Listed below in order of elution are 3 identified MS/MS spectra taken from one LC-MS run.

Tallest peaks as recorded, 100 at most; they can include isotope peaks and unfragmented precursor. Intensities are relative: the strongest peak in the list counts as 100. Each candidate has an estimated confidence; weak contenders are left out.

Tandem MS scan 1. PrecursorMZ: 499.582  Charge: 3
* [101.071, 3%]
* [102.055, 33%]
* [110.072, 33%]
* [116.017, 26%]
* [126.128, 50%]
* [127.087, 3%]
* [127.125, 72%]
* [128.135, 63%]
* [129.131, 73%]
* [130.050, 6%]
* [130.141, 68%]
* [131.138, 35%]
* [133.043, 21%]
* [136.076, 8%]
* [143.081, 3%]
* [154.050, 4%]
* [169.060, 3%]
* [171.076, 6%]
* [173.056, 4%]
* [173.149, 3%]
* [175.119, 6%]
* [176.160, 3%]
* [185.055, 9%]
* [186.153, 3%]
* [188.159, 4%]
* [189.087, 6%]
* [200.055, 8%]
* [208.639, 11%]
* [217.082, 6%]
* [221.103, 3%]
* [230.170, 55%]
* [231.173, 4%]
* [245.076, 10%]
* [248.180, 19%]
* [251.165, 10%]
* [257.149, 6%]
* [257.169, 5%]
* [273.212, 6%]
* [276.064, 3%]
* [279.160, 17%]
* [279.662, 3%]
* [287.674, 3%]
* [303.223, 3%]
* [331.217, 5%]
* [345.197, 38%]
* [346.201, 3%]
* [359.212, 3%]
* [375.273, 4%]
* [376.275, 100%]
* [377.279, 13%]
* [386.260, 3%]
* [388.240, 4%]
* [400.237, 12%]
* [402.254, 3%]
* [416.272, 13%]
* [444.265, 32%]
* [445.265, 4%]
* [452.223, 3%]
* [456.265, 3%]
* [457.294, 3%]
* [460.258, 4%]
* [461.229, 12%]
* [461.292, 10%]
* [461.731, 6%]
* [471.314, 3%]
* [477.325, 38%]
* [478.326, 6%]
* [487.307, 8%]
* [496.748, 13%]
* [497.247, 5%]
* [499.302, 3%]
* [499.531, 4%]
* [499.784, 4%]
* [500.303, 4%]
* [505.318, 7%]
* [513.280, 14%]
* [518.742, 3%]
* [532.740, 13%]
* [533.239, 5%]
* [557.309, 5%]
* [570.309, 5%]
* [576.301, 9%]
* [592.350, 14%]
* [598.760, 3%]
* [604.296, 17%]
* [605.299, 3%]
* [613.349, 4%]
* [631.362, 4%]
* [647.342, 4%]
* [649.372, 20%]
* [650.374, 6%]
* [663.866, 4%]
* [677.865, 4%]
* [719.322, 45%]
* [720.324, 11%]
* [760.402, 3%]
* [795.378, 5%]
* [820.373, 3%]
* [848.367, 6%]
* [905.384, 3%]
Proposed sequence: (+229.16)-DVC(+57.02)DEGN(+0.98)TK(+229.16), 99%
Modified residues: a TMT 6/10/11-plex tag on the N-terminus, carbamidomethylation on C3, deamidation on N7 and a TMT 6/10/11-plex tag on K9
Formula: C55[13C]8H103N13[15N]2O24S
Matched intensity: 67%
Residues whose order the peaks leave open: none
Fragment matches: 376.275 y1; 477.325 y2; 592.350 y3; 649.372 y4; 345.197 b1; 444.265 b2; 604.296 b3; 719.322 b4; 848.367 b5; 905.384 b6; 287.674 y3-H2O^2; 631.362 y4-H2O; 760.402 y5-H2O; 416.272 a2; 576.301 a3; 820.373 a5; 102.055 Imm-E; 133.043 Imm-C(cam); 230.170 tag ion; 126.128 reporter; 127.125 reporter; 128.135 reporter; 129.131 reporter; 130.141 reporter; 131.138 reporter; 231.173 tag ion isotope; 346.201 b1 isotope; 377.279 y1 isotope; 445.265 b2 isotope; 478.326 y2 isotope; 605.299 b3 isotope; 650.374 y4 isotope; 720.324 b4 isotope

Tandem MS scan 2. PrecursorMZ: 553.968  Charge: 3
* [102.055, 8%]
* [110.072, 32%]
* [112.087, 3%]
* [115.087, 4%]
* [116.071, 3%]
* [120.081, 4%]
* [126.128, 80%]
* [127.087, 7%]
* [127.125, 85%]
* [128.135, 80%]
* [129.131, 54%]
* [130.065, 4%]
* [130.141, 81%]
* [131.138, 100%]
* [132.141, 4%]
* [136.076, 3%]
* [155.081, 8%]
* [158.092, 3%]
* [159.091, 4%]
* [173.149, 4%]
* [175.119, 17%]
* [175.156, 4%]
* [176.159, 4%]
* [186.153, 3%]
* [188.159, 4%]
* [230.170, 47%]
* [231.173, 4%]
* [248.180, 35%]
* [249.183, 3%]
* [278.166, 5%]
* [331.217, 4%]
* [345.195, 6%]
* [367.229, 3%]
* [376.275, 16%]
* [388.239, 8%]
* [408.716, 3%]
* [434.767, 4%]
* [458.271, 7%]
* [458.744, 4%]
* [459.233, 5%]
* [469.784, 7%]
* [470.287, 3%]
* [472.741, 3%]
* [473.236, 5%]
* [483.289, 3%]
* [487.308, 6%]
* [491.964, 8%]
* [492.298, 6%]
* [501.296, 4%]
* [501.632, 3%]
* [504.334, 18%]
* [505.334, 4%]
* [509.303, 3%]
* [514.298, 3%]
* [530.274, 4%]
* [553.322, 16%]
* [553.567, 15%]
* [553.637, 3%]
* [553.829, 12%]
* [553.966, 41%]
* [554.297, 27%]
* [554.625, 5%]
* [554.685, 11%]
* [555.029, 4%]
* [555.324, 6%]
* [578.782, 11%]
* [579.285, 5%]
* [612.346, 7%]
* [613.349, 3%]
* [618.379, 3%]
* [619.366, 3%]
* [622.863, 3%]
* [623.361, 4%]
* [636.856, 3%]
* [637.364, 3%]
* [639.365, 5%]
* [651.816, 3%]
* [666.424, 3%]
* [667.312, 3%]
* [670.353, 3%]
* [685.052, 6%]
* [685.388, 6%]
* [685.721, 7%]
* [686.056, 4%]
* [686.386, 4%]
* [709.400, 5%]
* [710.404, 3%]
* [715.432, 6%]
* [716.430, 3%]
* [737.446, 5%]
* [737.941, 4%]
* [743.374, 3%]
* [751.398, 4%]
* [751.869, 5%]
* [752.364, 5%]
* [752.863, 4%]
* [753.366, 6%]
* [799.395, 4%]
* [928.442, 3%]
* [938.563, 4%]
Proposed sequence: (+229.16)-N(+0.98)RWEEPNQK(+229.16), 99%
Modified residues: a TMT 6/10/11-plex tag on the N-terminus, deamidation on N1 and a TMT 6/10/11-plex tag on K9
Formula: C67[13C]8H116N18[15N]2O22
Matched intensity: 64%
Residues whose order the peaks leave open: W3-E4
Fragment matches: 376.275 y1; 504.334 y2; 618.379 y3; 715.432 y4; 345.195 b1; 501.296 b2; 408.716 b4^2; 473.236 b5^2; 578.782 b7^2; 487.308 y2-NH3; 483.289 b2-H2O; 670.353 b3-NH3; 799.395 b4-NH3; 928.442 b5-NH3; 553.966 parent^3; 102.055 Imm-E; 112.087 Imm-R-NH3; 159.091 Imm-W; 230.170 tag ion; 126.128 reporter; 127.125 reporter; 128.135 reporter; 129.131 reporter; 130.141 reporter; 131.138 reporter; 132.141 reporter isotope; 231.173 tag ion isotope; 505.334 y2 isotope; 554.297 parent^3 isotope; 579.285 b7^2 isotope; 716.430 y4 isotope

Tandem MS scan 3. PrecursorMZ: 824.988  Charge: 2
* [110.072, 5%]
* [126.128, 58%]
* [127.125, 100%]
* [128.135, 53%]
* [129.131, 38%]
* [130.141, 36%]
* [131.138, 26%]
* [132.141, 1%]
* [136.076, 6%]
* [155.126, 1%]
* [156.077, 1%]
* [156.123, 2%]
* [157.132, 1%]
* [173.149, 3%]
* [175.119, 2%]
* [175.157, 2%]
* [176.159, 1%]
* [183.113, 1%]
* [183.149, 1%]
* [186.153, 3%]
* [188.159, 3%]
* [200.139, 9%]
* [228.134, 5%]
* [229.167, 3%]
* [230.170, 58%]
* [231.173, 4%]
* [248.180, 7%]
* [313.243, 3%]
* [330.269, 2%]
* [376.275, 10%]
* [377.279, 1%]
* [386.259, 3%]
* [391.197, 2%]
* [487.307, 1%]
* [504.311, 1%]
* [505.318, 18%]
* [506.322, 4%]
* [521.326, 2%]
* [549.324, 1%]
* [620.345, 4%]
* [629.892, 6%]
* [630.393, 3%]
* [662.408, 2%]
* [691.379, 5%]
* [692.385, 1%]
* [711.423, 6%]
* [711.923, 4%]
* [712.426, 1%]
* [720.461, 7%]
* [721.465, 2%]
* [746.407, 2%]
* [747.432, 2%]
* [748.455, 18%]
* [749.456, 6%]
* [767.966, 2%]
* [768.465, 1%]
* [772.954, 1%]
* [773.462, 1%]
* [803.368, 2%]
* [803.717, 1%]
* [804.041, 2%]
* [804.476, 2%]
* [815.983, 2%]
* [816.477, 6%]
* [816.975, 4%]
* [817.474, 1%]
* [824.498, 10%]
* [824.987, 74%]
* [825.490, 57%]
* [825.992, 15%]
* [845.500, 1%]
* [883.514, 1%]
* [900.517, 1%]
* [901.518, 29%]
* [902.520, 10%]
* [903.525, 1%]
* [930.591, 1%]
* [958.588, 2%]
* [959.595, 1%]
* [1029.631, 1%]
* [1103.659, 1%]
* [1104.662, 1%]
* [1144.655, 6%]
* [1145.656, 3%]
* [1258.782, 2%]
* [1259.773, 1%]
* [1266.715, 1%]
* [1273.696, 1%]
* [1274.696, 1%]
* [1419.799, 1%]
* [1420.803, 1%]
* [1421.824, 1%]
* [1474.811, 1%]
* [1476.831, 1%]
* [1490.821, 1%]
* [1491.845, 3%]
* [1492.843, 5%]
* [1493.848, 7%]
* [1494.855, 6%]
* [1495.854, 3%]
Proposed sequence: NLYK(+229.16)PLADEK(+229.16), 99%
Modified residues: a TMT 6/10/11-plex tag on K4 and a TMT 6/10/11-plex tag on K10
Formula: C70[13C]8H127N15[15N]2O21
Matched intensity: 87%
Residues whose order the peaks leave open: none
Fragment matches: 376.275 y1; 505.318 y2; 620.345 y3; 691.379 y4; 901.518 y6; 1258.782 y7; 629.892 y7^2; 711.423 y8^2; 767.966 y9^2; 228.134 b2; 391.197 b3; 748.455 b4; 845.500 b5; 958.588 b6; 1029.631 b7; 1144.655 b8; 1273.696 b9; 487.307 y2-H2O; 883.514 y6-H2O; 200.139 a2; 720.461 a4; 930.591 a6; 815.983 parent-H2O^2; 816.477 parent-NH3^2; 824.987 parent^2; 521.326 internal-YK(+229.16); 136.076 Imm-Y; 230.170 tag ion; 126.128 reporter; 127.125 reporter; 128.135 reporter; 129.131 reporter; 130.141 reporter; 131.138 reporter; 132.141 reporter isotope; 231.173 tag ion isotope; 377.279 y1 isotope; 506.322 y2 isotope; 630.393 y7^2 isotope; 692.385 y4 isotope; 711.923 y8^2 isotope; 712.426 y8^2 2nd isotope; 721.465 a4 isotope; 749.456 b4 isotope; 768.465 y9^2 isotope; 816.975 parent-NH3^2 isotope; 817.474 parent-NH3^2 2nd isotope; 825.490 parent^2 isotope; 825.992 parent^2 2nd isotope; 902.520 y6 isotope; 903.525 y6 2nd isotope; 959.595 b6 isotope; 1145.656 b8 isotope; 1274.696 b9 isotope

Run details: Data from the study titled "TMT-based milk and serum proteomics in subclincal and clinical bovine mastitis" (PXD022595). This sample is of Bos taurus origin. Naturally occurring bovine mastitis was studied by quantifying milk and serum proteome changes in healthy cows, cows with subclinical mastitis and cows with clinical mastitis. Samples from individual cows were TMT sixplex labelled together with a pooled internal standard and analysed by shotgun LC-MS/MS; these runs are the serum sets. BCA protein assay; 35 µg protein reduced (DTT), alkylated (IAA), acetone-precipitated, trypsin-digested; TMT sixplex labelling with pooled internal standard; DDA LC-MS/MS on Q Exactive. The proteins were cleaved with trypsin. Instrument used: Q Exactive.